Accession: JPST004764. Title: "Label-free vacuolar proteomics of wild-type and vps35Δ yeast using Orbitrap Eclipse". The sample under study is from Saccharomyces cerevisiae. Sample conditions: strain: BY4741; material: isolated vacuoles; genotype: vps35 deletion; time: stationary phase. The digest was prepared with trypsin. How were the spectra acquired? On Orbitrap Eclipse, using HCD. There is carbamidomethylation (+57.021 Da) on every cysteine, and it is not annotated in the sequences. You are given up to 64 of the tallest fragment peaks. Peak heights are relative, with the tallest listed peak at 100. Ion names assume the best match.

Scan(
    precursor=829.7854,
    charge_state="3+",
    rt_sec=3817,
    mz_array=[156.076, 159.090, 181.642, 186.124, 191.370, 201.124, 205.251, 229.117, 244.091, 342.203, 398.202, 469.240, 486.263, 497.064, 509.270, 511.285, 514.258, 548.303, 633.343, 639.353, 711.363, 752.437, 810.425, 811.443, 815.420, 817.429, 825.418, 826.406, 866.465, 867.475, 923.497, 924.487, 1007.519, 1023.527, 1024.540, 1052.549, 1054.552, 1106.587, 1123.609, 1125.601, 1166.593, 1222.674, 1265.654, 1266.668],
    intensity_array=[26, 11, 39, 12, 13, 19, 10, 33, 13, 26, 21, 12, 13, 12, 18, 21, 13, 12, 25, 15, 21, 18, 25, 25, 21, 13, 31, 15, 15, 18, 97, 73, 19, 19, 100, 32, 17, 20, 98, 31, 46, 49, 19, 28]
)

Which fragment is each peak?
- y1, 156.076
- y3, 398.202
- y4, 511.285
- y5, 639.353
- y6, 752.437
- y7, 866.465
- y8, 923.497
- y9, 1024.540
- y10, 1123.609
- y11, 1222.674
- b2, 229.117
- b3, 342.203
- b8, 810.425
- b10, 1052.549
- b11, 1166.593
- b12, 1265.654
- y9-NH3, 1007.519
- y10-NH3, 1106.587
- a2, 201.124
- internal EN, 244.091
- internal PNGSI, 469.240
- b12 isotope, 1266.668

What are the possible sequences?
IDIPNGSILENVVVTGNLQILEH
Est. probability: 99%

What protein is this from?
UTP--glucose-1-phosphate uridylyltransferase (UGP1, P32861), residues 477 to 499.

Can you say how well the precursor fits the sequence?
Calculated m/z: 829.7866; error: -1.5 ppm.

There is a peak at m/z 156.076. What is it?
m/z 156.076 is labelled y1, which refers to the last residue (H), charge 1+.